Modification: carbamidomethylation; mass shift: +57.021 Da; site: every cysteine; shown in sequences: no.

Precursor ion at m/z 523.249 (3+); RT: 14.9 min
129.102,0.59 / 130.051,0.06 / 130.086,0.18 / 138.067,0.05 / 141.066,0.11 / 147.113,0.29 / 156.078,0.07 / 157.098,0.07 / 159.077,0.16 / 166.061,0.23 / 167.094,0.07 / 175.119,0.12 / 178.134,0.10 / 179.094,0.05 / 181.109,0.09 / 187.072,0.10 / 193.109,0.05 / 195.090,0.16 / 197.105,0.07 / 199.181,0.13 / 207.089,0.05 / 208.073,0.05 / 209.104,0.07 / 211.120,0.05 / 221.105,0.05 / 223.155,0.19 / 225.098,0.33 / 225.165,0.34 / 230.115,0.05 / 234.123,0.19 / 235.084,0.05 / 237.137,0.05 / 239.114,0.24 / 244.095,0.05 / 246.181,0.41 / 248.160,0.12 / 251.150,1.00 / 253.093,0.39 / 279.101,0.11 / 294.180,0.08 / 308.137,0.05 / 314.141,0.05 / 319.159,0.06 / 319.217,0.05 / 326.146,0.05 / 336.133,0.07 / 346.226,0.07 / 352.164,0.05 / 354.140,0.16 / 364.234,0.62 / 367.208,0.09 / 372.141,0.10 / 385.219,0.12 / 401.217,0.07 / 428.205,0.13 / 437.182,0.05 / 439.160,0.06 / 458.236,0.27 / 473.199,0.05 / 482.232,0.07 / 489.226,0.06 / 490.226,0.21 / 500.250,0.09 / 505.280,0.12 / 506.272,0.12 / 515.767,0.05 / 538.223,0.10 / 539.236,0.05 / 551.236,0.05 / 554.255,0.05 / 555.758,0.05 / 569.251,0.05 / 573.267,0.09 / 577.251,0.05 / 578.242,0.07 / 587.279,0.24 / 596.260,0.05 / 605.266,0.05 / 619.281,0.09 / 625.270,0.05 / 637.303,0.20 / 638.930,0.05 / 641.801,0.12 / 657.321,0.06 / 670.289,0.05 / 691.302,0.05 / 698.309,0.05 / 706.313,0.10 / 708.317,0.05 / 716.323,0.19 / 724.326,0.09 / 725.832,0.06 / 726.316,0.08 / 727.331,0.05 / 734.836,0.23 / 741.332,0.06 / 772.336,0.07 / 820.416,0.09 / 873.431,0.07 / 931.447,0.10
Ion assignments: 175.119 -> y1 +R; 401.217 -> y3 +PE; 458.236 -> y4 +G; 587.279 -> y5 +E; 716.323 -> y6 +E; 931.447 -> y8 +SK; 515.767 -> y9++ +V; 573.267 -> y10++ +D; 641.801 -> y11++ +H; 428.205 -> y11+++; 706.313 -> y12++ +E; 734.836 -> y13++ +G; 490.226 -> y13+++; 157.098 -> b2 +VG; 538.223 -> b5 +EHD; 637.303 -> b6 +V; 724.326 -> b7 +S; 555.758 -> b10++ +KEE; 221.105 -> y4-NH3++; 698.309 -> y6-H2O; 725.832 -> y13-H2O++; 726.316 -> y13-NH3++; 619.281 -> b6-H2O; 482.232 -> b9-H2O++; 129.102 -> a2; 352.164 -> HDV internal; 439.160 -> GEHD internal
Candidate peptides:
1. VGEHDVSKEEGPER, probability 0.99
Mods: none | Chemical formula: C64H102N20O26 | Calculated mass: 1566.7274 Da | Intensity explained: 29% | Backbone bonds with an ion: 12 of 13 | From protein: Coagulation factor IX (f9b, A0A8P4GRJ5)

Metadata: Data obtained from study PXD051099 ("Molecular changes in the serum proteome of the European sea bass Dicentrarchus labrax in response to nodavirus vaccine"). Organism(s): Dicentrarchus labrax. Sample conditions: material: blood serum. Protease for the digest: trypsin. Spectra from Orbitrap Exploris 480.